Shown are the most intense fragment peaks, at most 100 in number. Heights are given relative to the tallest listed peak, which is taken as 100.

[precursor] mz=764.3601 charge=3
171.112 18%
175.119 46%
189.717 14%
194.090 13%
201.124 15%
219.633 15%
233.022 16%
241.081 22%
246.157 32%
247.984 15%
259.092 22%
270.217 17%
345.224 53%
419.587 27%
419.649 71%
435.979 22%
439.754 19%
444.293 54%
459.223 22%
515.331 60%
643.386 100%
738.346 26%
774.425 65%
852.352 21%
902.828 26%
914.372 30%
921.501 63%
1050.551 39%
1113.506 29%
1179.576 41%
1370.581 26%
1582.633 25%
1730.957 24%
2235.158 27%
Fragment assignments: y1+ at 175.119; y2+ at 246.157; y3+ at 345.224; y4+ at 444.293; y5+ at 515.331; y6+ at 643.386; y7+ at 774.425; y8+ at 921.501; y9+ at 1050.551; y10+ at 1179.576; b5+ at 459.223; b8+ at 852.352; b12+ at 1370.581; int AV at 171.112; int EE-H2O at 241.081; int EE at 259.092
Assignment: TTGQAYDDFIEEFMQAVVAR 99%
PTMs: none; Elemental formula: C101H151N25O34S; Monoisotopic mass: 2290.0576 Da; Precursor error: +0.4 ppm; Matched intensity: 61%; Backbone bonds with an ion: 12 of 19; Order not fixed by the main ion series: T1-A5, Y6-D8, F9-I10

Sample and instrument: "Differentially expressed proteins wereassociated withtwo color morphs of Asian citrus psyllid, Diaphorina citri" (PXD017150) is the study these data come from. The sample was sourced from Diaphorina citri. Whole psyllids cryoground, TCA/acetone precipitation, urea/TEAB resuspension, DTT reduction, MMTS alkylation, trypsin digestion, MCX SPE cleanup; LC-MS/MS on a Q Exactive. Enzyme: trypsin. Spectra were acquired on Q Exactive.